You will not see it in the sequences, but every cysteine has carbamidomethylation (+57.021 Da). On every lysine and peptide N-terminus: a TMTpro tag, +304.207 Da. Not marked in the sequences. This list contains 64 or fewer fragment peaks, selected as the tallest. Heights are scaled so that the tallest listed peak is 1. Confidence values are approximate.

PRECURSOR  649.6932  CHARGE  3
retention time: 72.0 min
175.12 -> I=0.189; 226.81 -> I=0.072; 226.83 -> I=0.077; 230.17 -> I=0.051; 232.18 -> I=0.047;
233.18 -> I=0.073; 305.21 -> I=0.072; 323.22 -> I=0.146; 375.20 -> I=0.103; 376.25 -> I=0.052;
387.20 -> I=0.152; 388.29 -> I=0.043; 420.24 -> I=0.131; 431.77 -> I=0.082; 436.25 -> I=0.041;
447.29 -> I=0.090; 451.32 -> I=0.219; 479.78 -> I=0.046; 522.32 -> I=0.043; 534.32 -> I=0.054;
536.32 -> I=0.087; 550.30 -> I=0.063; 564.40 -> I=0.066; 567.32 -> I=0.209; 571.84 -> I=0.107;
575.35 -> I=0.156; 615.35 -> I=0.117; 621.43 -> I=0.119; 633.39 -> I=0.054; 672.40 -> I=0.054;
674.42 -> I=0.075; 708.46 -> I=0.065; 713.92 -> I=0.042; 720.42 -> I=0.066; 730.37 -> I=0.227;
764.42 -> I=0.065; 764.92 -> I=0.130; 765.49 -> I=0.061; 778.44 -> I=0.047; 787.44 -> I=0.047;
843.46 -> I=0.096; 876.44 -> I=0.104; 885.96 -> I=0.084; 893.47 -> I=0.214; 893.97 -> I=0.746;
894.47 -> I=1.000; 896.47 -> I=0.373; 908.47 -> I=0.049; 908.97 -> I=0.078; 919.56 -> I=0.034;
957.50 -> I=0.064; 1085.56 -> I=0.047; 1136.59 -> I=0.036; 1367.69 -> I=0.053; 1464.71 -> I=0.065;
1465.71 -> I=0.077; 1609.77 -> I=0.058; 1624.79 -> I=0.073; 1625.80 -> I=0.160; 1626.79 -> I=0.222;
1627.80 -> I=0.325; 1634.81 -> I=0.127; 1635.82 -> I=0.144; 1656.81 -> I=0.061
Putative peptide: DFYINAGPGSGLK, fairly high, 90%
PTMs: only the fixed ones
Share of listed intensity explained: 16%
Cleavages seen: 10 of 12
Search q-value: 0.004
From protein: Uncharacterized protein (Bd3269, Q6MI98)
Residues: 40-52
Taxon: Bdellovibrio bacteriovorus
Stretches of unproven order: F2-Y3, P8-G9
Assigned peaks: 305.21 -> cleaved tag, 420.24 -> b1, 431.77 -> y6(2+), 451.32 -> y1, 564.40 -> y2, 621.43 -> y3, 708.46 -> y4, 730.37 -> b3, 764.42 -> y12(2+), 843.46 -> b4, 919.56 -> y7, 957.50 -> b5, 1085.56 -> b7

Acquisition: Proteolysis was carried out with trypsin. The instrument in this experiment was Orbitrap Fusion Lumos.